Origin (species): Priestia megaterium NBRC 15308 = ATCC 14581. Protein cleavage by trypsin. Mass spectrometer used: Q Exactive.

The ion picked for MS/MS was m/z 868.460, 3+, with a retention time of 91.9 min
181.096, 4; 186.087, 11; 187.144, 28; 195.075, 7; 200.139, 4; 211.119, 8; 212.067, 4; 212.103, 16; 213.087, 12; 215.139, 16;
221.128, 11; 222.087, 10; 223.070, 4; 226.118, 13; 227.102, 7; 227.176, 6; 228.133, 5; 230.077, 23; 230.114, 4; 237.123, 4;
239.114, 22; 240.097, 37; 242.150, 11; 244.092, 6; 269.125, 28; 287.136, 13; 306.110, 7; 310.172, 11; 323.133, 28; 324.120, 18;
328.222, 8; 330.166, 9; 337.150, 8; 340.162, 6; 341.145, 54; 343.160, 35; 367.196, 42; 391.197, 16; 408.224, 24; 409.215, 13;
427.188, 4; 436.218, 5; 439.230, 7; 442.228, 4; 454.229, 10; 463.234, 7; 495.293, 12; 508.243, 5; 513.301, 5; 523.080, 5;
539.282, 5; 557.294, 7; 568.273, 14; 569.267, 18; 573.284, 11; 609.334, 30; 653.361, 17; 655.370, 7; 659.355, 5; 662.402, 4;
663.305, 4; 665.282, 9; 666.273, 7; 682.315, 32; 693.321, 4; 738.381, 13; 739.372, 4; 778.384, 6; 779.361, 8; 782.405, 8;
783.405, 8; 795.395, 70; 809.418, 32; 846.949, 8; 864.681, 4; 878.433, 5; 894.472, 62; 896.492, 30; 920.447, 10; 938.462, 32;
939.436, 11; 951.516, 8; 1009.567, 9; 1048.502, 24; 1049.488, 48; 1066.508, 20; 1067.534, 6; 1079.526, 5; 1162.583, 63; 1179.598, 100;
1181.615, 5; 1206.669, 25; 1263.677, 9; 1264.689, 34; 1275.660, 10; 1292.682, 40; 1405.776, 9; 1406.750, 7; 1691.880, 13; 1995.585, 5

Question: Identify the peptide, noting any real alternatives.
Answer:
1) QQTIDNLVGQTLLLQEAENKGYK: very high

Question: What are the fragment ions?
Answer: 310.172 = y(2) | 367.196 = y(3) | 495.293 = y(4) | 609.334 = y(5) | 738.381 = y(6) | 809.418 = y(7) | 938.462 = y(8) | 1066.508 = y(9) | 1179.598 = y(10) | 1292.682 = y(11) | 1405.776 = y(12) | 1691.880 = y(15) | 1009.567 = y(18)^2 | 920.447 = y(8)-H2O | 1048.502 = y(9)-H2O | 1049.488 = y(9)-NH3 | 1162.583 = y(10)-NH3 | 1275.660 = y(11)-NH3 | 239.114 = b(2)-H2O | 240.097 = b(2)-NH3 | 340.162 = b(3)-H2O | 341.145 = b(3)-NH3 | 454.229 = b(4)-NH3 | 568.273 = b(5)-H2O | 569.267 = b(5)-NH3 | 682.315 = b(6)-H2O | 795.395 = b(7)-H2O | 894.472 = b(8)-H2O | 1406.750 = b(13)-H2O | 186.087 = GQ internal | 187.144 = TI-CO internal | 200.139 = NL-CO internal | 212.103 = QT-H2O internal | 215.139 = TI internal | 227.176 = LL internal | 228.133 = NL internal | 230.077 = DN internal | 230.114 = QT internal | 242.150 = LQ internal | 244.092 = EN internal | 269.125 = GQT-H2O internal | 287.136 = GQT internal | 328.222 = TLL internal | 330.166 = TID internal | 343.160 = IDN internal | 442.228 = DNLV internal

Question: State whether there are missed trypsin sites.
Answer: Cleavage was missed after K20, for a total of 1.

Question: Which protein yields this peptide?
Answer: peptidylprolyl isomerase (BG04_2819, A0A0B6A8B5), residues 113 to 135.

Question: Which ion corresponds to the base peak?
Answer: m/z 1179.598, ion y(10), the last 10 residues (LQEAENKGYK), charge 1+.